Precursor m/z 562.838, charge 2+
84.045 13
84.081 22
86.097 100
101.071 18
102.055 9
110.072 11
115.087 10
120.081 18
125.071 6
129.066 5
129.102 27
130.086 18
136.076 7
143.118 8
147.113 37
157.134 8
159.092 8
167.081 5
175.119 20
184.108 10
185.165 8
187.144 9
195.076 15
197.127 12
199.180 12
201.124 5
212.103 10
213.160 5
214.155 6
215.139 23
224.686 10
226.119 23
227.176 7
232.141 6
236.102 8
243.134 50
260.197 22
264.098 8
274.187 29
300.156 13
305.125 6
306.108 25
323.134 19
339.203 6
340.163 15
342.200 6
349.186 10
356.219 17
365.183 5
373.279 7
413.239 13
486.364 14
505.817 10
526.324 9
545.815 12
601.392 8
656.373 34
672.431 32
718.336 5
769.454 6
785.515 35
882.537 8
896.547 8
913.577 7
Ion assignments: y1 147.11, y2 260.20, y3 373.28, y4 486.36, y5 601.39, y6 672.43, y7 785.52, y8 913.58, y9(2+) 505.82, b2 212.10, b3 340.16, y1-H2O 129.10, y1-NH3 130.09, y8-NH3 896.55, b2-NH3 195.08, b3-NH3 323.13, a2 184.11, IAD internal 300.16, PQI internal 339.20, IADL internal 413.24, Q-NH3 immonium 84.05, K-NH3 immonium 84.08, L/I immonium 86.10, Q immonium 101.07
Matches:
#1 NPQIADLLLK: very high
Modified residues: none
Cleavages seen: 9 of 9
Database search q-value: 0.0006
Protein's organism: Streptomyces peucetius
Precursor neutral mass: 1123.661 Da

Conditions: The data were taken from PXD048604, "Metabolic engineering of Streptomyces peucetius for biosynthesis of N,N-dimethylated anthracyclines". The sample was prepared from Streptomyces peucetius subsp. caesius. Proteolysis was carried out with trypsin. Spectra from Q Exactive HF, fragmentation method HCD.